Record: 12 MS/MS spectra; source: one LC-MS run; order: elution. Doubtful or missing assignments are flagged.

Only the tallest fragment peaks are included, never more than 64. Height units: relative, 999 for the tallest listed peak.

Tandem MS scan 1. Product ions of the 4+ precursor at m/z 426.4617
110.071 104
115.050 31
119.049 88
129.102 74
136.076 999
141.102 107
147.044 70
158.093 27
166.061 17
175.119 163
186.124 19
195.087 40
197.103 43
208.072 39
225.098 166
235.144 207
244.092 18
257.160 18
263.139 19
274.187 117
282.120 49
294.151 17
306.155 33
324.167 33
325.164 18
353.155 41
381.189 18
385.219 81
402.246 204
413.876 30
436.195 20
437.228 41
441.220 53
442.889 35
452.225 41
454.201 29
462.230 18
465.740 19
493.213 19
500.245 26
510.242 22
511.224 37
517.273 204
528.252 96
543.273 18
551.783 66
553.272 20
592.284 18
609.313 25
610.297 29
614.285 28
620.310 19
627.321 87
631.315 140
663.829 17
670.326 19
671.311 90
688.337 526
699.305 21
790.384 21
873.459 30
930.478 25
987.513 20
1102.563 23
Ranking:
* YVSHGATGK[+114.0429]GNDQVR (confidence 99%)
Molecular formula: C70H111N25O25
Peak identities:
- immonium H, 110.071
- immonium Y, 136.076
- y1-17, 158.093
- y1, 175.119
- internal-HG, 195.087
- internal-SH-28, 197.103
- internal-SH, 225.098
- a2, 235.144
- internal-DQ, 244.092
- y2-17, 257.160
- b2, 263.139
- y2, 274.187
- internal-SHG, 282.120
- internal-VSH-18, 306.155
- internal-VSH, 324.167
- internal-SHGA, 353.155
- internal-VSHG, 381.189
- y3-17, 385.219
- y3, 402.246
- y7(2+), 465.740
- y4-17, 500.245
- b14(3+), 510.242
- y4, 517.273
- b10-17(2+), 528.252
- y5-17, 614.285
- y5, 631.315
- y6-18, 670.326
- y6-17, 671.311
- y6, 688.337
- y7, 930.478

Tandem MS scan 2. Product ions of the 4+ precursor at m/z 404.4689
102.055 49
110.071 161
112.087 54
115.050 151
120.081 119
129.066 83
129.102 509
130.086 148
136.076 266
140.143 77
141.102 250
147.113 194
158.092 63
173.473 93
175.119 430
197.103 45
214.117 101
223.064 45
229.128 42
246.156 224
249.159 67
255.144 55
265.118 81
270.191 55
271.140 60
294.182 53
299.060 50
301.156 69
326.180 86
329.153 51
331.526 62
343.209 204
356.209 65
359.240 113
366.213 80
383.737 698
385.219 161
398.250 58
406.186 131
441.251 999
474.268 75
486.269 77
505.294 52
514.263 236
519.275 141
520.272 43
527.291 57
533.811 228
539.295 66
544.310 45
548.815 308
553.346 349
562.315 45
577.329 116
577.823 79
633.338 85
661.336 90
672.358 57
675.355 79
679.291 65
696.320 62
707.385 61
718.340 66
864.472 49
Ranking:
* RIQEK[+114.0429]KDEDIAR (confidence 75%)
* RIQEKK[+114.0429]DEDIAR (confidence 20%)
Peak identities (first sequence):
- immonium E, 102.055
- immonium R-17, 112.087
- y1-17, 158.092
- y1, 175.119
- y2-17, 229.128
- y2, 246.156
- b4-18(2+), 255.144
- b2, 270.191
- y3, 359.240
- b5(2+), 385.219
- b3, 398.250
- y4, 474.268
- b4, 527.291
- y6, 718.340

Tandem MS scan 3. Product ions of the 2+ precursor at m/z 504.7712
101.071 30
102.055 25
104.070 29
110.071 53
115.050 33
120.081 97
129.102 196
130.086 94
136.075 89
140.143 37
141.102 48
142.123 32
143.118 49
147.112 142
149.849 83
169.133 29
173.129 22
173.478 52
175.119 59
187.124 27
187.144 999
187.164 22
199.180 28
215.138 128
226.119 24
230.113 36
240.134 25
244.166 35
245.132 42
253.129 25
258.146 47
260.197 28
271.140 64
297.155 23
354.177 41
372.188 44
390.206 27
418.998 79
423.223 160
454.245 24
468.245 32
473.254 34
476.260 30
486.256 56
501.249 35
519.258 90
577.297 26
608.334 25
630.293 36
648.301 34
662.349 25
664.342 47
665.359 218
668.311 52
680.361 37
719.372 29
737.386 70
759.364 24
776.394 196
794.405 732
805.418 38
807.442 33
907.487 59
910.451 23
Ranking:
* TIEK[+114.0429]FEK (confidence 99%)
Molecular formula: C45H73N11O15
Peak identities:
- immonium E, 102.055
- immonium F, 120.081
- y1-18, 129.102
- y1-17, 130.086
- y1, 147.112
- a2, 187.144
- b2, 215.138
- y2-18, 258.146
- internal-EK[+114.0429]-18, 354.177
- internal-EK[+114.0429], 372.188
- y3, 423.223
- y6(2+), 454.245
- internal-EK[+114.0429]F, 519.258
- internal-EK[+114.0429]FE, 648.301
- y4, 665.359
- y5-18, 776.394
- y5, 794.405
- y6, 907.487

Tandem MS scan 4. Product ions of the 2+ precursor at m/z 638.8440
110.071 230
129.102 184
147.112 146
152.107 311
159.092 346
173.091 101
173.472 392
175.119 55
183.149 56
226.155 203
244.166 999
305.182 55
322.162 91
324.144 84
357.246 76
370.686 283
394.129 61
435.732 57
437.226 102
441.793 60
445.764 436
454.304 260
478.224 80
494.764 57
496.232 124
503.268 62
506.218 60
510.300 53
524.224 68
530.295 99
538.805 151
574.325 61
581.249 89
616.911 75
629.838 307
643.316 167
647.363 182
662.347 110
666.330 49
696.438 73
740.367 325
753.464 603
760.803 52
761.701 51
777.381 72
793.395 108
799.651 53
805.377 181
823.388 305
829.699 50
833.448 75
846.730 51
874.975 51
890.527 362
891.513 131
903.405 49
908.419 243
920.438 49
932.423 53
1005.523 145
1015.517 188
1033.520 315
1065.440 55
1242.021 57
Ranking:
* EAWHGK[+114.0429]PLPK (confidence 99%)
Molecular formula: C59H89N17O15
Peak identities:
- immonium H, 110.071
- y1-18, 129.102
- y1, 147.112
- immonium W, 159.092
- a2, 173.091
- y2-18, 226.155
- y2, 244.166
- internal-WH, 324.144
- y3, 357.246
- internal-HGK[+114.0429], 437.226
- y7(2+), 445.764
- y4, 454.304
- a4, 496.232
- b4-18, 506.218
- b4, 524.224
- y8-17(2+), 530.295
- y8(2+), 538.805
- y9(2+), 574.325
- b5, 581.249
- parent-18(2+), 629.838
- y5, 696.438
- y6, 753.464
- b6-18, 805.377
- b6, 823.388
- y7, 890.527
- b7-17, 903.405
- b7, 920.438
- a8, 1005.523
- b8-18, 1015.517
- b8, 1033.520

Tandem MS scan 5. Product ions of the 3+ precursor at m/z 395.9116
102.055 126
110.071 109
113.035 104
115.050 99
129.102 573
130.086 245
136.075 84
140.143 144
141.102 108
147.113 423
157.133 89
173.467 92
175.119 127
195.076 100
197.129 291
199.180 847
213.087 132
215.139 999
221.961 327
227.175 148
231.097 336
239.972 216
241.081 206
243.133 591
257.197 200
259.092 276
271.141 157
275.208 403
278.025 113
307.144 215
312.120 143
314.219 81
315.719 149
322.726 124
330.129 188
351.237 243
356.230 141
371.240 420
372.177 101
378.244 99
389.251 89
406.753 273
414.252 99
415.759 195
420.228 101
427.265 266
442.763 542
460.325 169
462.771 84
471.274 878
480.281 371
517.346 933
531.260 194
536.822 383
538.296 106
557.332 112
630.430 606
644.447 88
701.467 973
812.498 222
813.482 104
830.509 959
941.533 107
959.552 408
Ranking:
* LLEEALK[+114.0429]KK (confidence 90%)
* LLEEALKK[+114.0429]K (confidence 10%)
Molecular formula: C53H96N14O16
Peak identities (first sequence):
- immonium E, 102.055
- y1-18, 129.102
- y1-17, 130.086
- y1, 147.113
- a2, 199.180
- internal-LE-28, 215.139
- b2, 227.175
- internal-EE-28, 231.097
- internal-EE-18, 241.081
- internal-LE, 243.133
- y2-18, 257.197
- internal-EE, 259.092
- y2, 275.208
- internal-EEA-18, 312.120
- y4(2+), 315.719
- internal-EEA, 330.129
- y5(2+), 351.237
- internal-LK[+114.0429], 356.230
- internal-K[+114.0429]K, 371.240
- internal-LEE, 372.177
- y6-18(2+), 406.753
- y6(2+), 415.759
- internal-ALK[+114.0429], 427.265
- y7-18(2+), 471.274
- y7(2+), 480.281
- y3, 517.346
- y8(2+), 536.822
- y4, 630.430
- y5, 701.467
- y6-18, 812.498
- y6-17, 813.482
- y6, 830.509
- y7-18, 941.533
- y7, 959.552

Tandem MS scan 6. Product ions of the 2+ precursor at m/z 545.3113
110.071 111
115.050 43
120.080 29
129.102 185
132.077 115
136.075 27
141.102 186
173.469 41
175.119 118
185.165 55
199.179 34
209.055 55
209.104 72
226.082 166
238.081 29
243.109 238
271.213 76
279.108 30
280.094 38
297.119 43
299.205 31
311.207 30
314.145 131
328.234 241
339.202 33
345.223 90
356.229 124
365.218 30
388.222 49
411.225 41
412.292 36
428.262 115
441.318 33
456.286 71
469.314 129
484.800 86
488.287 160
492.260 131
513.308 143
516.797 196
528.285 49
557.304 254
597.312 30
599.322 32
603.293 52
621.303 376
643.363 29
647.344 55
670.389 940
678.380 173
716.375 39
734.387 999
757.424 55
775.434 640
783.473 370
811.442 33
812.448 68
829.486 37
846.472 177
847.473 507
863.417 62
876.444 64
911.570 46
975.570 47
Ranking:
* K[+114.0429]LLEM[+15.9949]GLR (confidence 90%)
Molecular formula: C46H84N14O14S
Peak identities:
- y1, 175.119
- a2, 328.234
- b2-17, 339.202
- y3, 345.223
- b2, 356.229
- y4-64, 428.262
- a3, 441.318
- b3, 469.314
- y4, 492.260
- parent-64(2+), 513.308
- y5-64, 557.304
- y5-18, 603.293
- y5, 621.303
- y6-64, 670.389
- y6-18, 716.375
- y6, 734.387
- y7-64, 783.473
- y7, 847.473
Probably co-isolated: NQAPPGLYTK (2+), giving b2 243.109, b3 314.145, y3 411.225, y6 678.380, y7 775.434, y8 846.472

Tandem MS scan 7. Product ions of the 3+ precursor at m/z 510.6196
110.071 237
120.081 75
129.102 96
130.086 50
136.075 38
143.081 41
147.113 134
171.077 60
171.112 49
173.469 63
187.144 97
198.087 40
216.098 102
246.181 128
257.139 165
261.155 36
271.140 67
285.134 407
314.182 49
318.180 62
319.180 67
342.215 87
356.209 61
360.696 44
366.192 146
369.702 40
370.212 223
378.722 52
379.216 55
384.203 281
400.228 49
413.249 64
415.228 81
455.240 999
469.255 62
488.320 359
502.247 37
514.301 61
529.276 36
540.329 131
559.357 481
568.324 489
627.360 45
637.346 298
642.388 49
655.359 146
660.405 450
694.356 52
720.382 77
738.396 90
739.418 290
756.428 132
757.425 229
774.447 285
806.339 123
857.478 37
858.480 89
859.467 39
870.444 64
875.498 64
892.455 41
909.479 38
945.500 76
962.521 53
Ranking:
* HFVALSTNTAK[+114.0429]VK (confidence 99%)
Molecular formula: C68H112N20O20
Peak identities:
- immonium H, 110.071
- immonium F, 120.081
- y1-18, 129.102
- y1-17, 130.086
- y1, 147.113
- internal-VA, 171.112
- internal-TN-18, 198.087
- internal-TN, 216.098
- y2, 246.181
- a2, 257.139
- b2, 285.134
- internal-AK[+114.0429], 314.182
- internal-FVA, 318.180
- b6-18(2+), 319.180
- internal-K[+114.0429]V, 342.215
- a3, 356.209
- b3-18, 366.192
- b7-18(2+), 369.702
- y6-18(2+), 378.722
- y6-17(2+), 379.216
- b3, 384.203
- internal-AK[+114.0429]V, 413.249
- internal-TAK[+114.0429], 415.228
- b4, 455.240
- y3, 488.320
- internal-TAK[+114.0429]V, 514.301
- internal-NTAK[+114.0429], 529.276
- a5, 540.329
- y4, 559.357
- b5, 568.324
- a6, 627.360
- b6-18, 637.346
- y5-18, 642.388
- b6, 655.359
- y5, 660.405
- b7-18, 738.396
- y6-17, 757.425
- y6, 774.447
- y7-18, 857.478
- b8, 870.444
- y7, 875.498
- y8-17, 945.500
- y8, 962.521

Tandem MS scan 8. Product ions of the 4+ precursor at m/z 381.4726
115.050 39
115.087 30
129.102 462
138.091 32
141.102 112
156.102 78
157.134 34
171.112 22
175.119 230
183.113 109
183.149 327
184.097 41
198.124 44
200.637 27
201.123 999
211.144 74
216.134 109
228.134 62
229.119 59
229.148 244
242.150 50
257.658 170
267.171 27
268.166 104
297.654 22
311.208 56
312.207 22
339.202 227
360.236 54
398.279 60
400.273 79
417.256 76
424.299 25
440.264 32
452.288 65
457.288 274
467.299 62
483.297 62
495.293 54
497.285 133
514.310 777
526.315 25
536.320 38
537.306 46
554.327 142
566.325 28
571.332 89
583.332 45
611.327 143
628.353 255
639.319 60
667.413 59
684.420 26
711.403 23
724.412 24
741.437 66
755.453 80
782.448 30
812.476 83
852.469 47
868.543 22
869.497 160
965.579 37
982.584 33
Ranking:
* DLSKPIGALNPK[+114.0429]R (confidence 99%)
Molecular formula: C66H115N21O20
Peak identities:
- internal-IG, 171.112
- y1, 175.119
- internal-PI-28, 183.149
- internal-SK-18, 198.124
- a2, 201.123
- internal-PI, 211.144
- internal-SK, 216.134
- internal-LN, 228.134
- b2, 229.119
- internal-IGA, 242.150
- y3(2+), 257.658
- internal-PIG, 268.166
- internal-PIGA, 339.202
- y2, 417.256
- internal-PIGAL, 452.288
- y3-17, 497.285
- y3, 514.310
- y4-17, 611.327
- y4, 628.353
- b7, 711.403
- y5-17, 724.412
- y5, 741.437
- b8, 782.448
- y6, 812.476
- y7-17, 852.469
- y7, 869.497
- y8, 982.584

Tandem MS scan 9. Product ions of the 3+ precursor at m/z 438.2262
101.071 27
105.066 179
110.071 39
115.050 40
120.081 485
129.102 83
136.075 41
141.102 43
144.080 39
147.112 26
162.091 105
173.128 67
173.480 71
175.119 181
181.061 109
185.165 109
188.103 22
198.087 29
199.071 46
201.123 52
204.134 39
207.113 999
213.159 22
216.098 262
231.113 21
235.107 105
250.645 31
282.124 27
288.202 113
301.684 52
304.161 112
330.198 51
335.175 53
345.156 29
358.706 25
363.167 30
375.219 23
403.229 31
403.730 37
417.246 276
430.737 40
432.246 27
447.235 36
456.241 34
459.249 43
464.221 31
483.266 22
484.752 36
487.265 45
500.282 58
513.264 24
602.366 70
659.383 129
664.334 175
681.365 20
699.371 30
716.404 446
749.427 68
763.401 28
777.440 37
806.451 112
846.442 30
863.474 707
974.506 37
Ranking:
* SFSQFGK[+114.0429]LER (confidence 99%)
Molecular formula: C58H89N17O18
Peak identities:
- immonium Q, 101.071
- immonium F, 120.081
- y1, 175.119
- internal-SQ-28, 188.103
- internal-SQ-18, 198.087
- a2, 207.113
- internal-SQ, 216.098
- b2, 235.107
- y2, 304.161
- y4(2+), 330.198
- internal-FSQ-18, 345.156
- y5(2+), 358.706
- internal-FSQ, 363.167
- y3, 417.246
- internal-FGK[+114.0429], 447.235
- y7-18(2+), 487.265
- y4, 659.383
- y5-17, 699.371
- y5, 716.404
- y6-17, 846.442
- y6, 863.474
- y7-17, 974.506

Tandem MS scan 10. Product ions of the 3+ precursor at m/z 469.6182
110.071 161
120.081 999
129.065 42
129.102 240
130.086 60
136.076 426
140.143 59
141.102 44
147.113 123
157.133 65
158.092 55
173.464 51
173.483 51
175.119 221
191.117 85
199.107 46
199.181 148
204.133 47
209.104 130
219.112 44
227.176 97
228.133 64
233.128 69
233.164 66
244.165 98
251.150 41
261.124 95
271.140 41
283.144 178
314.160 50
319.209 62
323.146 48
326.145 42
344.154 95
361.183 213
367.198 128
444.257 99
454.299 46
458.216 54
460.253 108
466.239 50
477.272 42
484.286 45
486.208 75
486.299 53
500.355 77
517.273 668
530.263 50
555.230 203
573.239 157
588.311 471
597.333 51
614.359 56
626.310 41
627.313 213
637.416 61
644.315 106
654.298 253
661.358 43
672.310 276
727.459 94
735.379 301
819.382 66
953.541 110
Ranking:
* LLVQPELQK[+114.0429]PK (confidence 90%)
Molecular formula: C64H111N17O18
Peak identities:
- y1-18, 129.102
- y1-17, 130.086
- y1, 147.113
- a2, 199.181
- b2, 227.176
- y2, 244.165
- b4, 454.299
- y7(2+), 477.272
- y3, 486.299
- y4-17, 597.333
- y4, 614.359
- y5, 727.459
- y7, 953.541

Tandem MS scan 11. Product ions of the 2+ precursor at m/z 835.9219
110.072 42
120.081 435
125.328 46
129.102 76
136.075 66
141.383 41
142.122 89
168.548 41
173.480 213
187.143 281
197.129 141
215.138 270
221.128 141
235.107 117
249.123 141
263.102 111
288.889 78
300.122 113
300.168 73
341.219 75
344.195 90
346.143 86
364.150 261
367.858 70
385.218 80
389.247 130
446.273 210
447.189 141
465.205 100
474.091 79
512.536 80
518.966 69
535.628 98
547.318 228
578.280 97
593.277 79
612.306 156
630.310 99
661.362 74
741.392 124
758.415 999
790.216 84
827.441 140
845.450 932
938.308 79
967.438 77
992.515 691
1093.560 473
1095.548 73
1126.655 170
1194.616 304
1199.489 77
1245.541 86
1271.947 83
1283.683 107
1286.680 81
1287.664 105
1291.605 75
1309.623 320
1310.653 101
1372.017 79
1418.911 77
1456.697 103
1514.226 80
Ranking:
* LTFDTTFSPNTGK[+114.0429]K (confidence 95%)
Molecular formula: C74H115N19O25
Peak identities:
- immonium F, 120.081
- y1-18, 129.102
- a2, 187.143
- b2-18, 197.129
- b2, 215.138
- internal-TF-28, 221.128
- internal-FS, 235.107
- internal-TF, 249.123
- internal-FD, 263.102
- internal-GK[+114.0429], 300.168
- b3-18, 344.195
- internal-TFD, 364.150
- y2, 389.247
- y3, 446.273
- y4, 547.318
- b5, 578.280
- internal-PNTGK[+114.0429], 612.306
- y5, 661.362
- y6-17, 741.392
- y6, 758.415
- y7-18, 827.441
- y7, 845.450
- y8, 992.515
- y9, 1093.560
- y10, 1194.616
- y11-18, 1291.605
- y11, 1309.623
- y12, 1456.697

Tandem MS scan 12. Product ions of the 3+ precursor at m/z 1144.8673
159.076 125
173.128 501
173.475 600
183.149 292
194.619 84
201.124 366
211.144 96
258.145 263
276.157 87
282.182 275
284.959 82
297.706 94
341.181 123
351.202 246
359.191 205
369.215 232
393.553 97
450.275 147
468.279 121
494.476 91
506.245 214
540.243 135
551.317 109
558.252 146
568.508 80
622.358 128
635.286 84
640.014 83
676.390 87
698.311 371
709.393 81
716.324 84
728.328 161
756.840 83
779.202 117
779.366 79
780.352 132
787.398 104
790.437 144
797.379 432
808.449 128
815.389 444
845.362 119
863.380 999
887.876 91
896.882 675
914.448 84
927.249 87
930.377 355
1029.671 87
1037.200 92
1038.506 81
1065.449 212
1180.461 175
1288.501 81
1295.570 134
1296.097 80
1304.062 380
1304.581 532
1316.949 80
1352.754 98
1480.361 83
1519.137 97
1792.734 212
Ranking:
* TVGTPIASVPGSTNTGTVPGSEK[+114.0429]DSDPMETEEK (confidence 90%)
Molecular formula: C141H230N38O59S
Peak identities:
- internal-GT, 159.076
- a2, 173.128
- internal-PI-28, 183.149
- b2, 201.124
- internal-PI, 211.144
- b3, 258.145
- y2, 276.157
- internal-PIA, 282.182
- b4-18, 341.181
- b4, 359.191
- internal-GTPI, 369.215
- internal-PIASV, 468.279
- y4, 506.245
- b6-18, 551.317
- internal-PGSTNT, 558.252
- b7-18, 622.358
- y5, 635.286
- b8-18, 709.393
- b9-18, 808.449
- y7-18, 845.362
- y7, 863.380
- y15-18(2+), 887.876
- y15(2+), 896.882
- y9, 1065.449
- y10, 1180.461
- y24-17(2+), 1295.570
- y24(2+), 1304.062
- y15, 1792.734

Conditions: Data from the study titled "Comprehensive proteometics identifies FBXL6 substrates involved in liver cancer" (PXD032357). Origin (species): Mus musculus. Sample details: material: liver tissue; health: hepatocellular carcinoma. The peptides result from digestion with trypsin. Precursors were fragmented using HCD; instrument: Orbitrap Fusion.